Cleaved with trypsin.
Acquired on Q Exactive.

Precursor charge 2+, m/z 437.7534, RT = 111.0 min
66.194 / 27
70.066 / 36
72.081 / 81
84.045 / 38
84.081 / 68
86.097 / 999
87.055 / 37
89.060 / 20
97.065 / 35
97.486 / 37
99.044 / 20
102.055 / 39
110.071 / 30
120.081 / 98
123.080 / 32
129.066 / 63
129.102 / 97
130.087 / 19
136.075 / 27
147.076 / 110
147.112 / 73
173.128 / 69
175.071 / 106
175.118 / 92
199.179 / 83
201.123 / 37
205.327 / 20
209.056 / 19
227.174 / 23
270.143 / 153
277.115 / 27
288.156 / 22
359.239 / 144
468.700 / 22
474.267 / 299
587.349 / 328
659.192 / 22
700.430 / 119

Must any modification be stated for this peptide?
No, nothing to report.

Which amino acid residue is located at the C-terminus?
R (arginine).

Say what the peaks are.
[(175.118, "y1 +R"), (359.239, "y3 +AL"), (474.267, "y4 +D"), (587.349, "y5 +L"), (700.430, "y6 +L"), (175.071, "b2 +SS"), (288.156, "b3 +L"), (270.143, "b3-H2O"), (147.076, "a2"), (173.128, "internal SL-CO"), (199.179, "internal LL-CO"), (201.123, "internal SL"), (227.174, "internal LL"), (86.097, "Imm-L/I")]

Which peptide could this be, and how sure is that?
1. SSLLDALR	high, 99%